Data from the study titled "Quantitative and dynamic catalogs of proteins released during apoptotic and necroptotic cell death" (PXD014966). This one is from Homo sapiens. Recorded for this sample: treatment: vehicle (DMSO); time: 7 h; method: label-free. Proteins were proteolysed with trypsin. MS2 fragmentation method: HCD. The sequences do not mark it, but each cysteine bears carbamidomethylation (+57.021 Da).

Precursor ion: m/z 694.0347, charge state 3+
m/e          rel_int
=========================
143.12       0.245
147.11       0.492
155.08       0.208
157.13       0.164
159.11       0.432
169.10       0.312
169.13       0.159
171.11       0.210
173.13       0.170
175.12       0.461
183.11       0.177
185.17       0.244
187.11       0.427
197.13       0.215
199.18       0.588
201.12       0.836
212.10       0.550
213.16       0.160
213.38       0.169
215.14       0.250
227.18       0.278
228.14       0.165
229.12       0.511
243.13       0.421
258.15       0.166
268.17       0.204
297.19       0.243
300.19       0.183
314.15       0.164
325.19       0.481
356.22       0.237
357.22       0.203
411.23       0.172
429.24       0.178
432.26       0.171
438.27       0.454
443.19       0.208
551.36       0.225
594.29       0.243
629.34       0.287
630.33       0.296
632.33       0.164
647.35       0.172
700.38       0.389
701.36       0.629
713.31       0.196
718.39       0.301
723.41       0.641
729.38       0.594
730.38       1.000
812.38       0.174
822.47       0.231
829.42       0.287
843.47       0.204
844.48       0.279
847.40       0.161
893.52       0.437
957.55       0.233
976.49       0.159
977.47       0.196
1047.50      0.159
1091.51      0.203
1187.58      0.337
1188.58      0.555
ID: no confident match
Observed mass: 2079.082 Da